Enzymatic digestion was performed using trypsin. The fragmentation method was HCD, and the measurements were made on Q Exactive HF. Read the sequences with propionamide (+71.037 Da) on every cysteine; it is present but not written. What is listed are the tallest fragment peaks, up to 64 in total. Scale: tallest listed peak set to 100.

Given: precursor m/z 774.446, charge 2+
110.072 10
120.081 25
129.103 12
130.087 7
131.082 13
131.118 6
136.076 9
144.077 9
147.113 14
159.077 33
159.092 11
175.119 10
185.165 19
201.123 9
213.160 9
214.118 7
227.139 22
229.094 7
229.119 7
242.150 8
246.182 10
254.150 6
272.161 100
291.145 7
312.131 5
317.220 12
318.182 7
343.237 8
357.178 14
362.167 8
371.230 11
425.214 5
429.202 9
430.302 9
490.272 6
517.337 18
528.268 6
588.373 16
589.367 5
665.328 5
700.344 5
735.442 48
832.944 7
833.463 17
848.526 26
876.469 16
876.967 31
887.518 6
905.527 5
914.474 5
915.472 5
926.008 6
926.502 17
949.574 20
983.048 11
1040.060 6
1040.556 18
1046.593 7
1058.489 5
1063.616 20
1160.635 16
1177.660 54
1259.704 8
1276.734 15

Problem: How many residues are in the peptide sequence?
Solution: The peptide has 15 residues.

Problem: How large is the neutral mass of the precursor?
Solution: 1546.877 Da, the result of (m/z minus 1.00728) times 2.

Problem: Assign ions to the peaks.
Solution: 147.113 is y1 +K, 246.182 is y2 +V, 317.220 is y3 +A, 430.302 is y4 +L, 517.337 is y5 +S, 588.373 is y6 +A, 735.442 is y7 +F, 848.526 is y8 +I, 949.574 is y9 +T, 1063.616 is y10 +N, 1177.660 is y11 +N, 1276.734 is y12 +V, 159.077 is b2 +SA, 272.161 is b3 +L, 371.230 is b4 +V, 129.103 is y1-H2O, 130.087 is y1-NH3, 1046.593 is y10-NH3, 1160.635 is y11-NH3, 1259.704 is y12-NH3, 254.150 is b3-H2O, 131.082 is a2, 343.237 is a4, 185.165 is LV-CO internal, 201.123 is SL internal, 213.160 is LV internal, 214.118 is VN internal, 229.094 is NN internal, 120.081 is Imm-F

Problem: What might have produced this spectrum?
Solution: SALVNNTIFASLAVK
Probability: 99%

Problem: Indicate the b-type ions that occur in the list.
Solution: b2, b3 and b4.